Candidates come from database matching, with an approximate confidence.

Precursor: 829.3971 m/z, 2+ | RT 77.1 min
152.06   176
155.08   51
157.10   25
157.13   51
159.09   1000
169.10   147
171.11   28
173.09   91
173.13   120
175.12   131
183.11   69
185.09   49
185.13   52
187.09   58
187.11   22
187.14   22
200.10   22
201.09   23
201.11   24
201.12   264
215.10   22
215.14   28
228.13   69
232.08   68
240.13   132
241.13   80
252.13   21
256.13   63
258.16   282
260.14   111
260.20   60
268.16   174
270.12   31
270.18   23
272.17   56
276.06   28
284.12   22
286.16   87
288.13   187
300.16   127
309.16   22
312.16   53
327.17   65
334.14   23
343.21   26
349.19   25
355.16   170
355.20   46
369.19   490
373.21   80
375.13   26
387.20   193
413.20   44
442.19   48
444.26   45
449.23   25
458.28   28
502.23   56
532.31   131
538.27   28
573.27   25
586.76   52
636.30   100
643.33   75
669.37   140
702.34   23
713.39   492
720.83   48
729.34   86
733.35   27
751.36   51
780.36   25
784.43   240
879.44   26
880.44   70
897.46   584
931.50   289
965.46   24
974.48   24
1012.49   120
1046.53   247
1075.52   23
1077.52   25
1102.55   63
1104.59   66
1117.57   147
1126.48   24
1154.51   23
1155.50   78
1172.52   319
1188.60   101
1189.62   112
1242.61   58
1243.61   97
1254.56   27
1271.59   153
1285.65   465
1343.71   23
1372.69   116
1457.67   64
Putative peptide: VTWVC[+57.0215]DPMHGNTIK
Posterior probability: 99%
Modifications: carbamidomethylation on C5 | Molecular formula: C72H112N20O21S2 | Theoretical neutral mass: 1656.7752 Da | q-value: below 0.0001 | From protein: Phospho-2-dehydro-3-deoxyheptonate aldolase (SPO1942, Q5LS28) | Location: 353-366
Identified fragments: imm W (159.09), y8 (897.46), b3-18 (369.19), y10 (1172.52), int. WV-28 (258.16), b2 (201.12), b3 (387.20), int. TW (288.13), y11 (1271.59), y6 (669.37), y5 (532.31), a2 (173.13), y9 (1012.49), int. TW-28 (260.14), y11^2 (636.30), int. WV (286.16), y12^2 (729.34), y10-17 (1155.50), y8-17 (880.44), b2-18 (183.11), y12 (1457.67), y2 (260.20), y10^2 (586.76), y12-17^2 (720.83), int. TW-18 (270.12), int. TI (215.14), int. C[+57.0215]D (276.06), y11-17 (1254.56), y8-18 (879.44), int. VC[+57.0215]D (375.13), y8^2 (449.23), b9 (1126.48), y10-18 (1154.51), int. TI-28 (187.14)

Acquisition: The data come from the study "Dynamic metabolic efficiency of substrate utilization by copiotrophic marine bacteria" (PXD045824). Organisms in this study: Alteromonas macleodii and Ruegeria pomeroyi DSS-3. Experimental condition: strain: DSS-3; material: cells; medium: glucose + acetate. Digestion enzyme: trypsin. The mass spectrometer was Orbitrap Fusion.